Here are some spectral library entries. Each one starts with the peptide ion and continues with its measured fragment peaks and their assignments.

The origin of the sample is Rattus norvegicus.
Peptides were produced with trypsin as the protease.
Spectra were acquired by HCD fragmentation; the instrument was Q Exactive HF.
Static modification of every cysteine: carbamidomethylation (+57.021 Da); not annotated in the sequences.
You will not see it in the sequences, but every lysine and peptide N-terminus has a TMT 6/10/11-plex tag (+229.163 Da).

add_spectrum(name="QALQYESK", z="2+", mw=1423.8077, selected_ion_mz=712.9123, peakList=[(101.072, 84, "immonium Q"), (159.092, 581), (175.119, 127), (175.157, 70), (176.160, 84), (212.103, 208), (230.170, 938, "tag ion"), (248.181, 77), (285.087, 168), (302.115, 92), (314.188, 73), (326.146, 149), (330.233, 111, "a1"), (331.218, 249), (348.697, 166), (358.229, 513, "b1"), (359.200, 324), (367.230, 102), (376.276, 307, "y1"), (377.208, 195), (401.270, 65, "a2"), (429.267, 404, "b2"), (439.729, 70), (447.315, 60), (460.253, 72), (463.307, 333, "y2"), (466.299, 143), (498.748, 190), (499.311, 218), (542.351, 351, "b3"), (543.362, 66), (565.369, 270), (574.293, 63), (592.347, 222, "y3"), (599.366, 108), (627.373, 223), (670.411, 362, "b4"), (671.342, 504), (680.403, 230), (703.901, 114, "precursor-H2O++"), (704.400, 303, "precursor-NH3++"), (755.416, 267, "y4"), (771.419, 233), (785.388, 164), (814.467, 131), (833.474, 114, "b5"), (842.458, 524), (866.455, 65, "y5-NH3"), (883.473, 232, "y5"), (899.433, 102), (910.406, 63), (962.517, 209, "b6"), (979.468, 135), (996.487, 1000), (1028.542, 70), (1049.553, 66, "b7"), (1067.594, 331, "y7"), (1111.508, 170), (1143.567, 344), (1195.647, 114), (1250.664, 91), (1266.683, 282), (1267.689, 613), (1271.681, 115)])
Posterior probability: 99%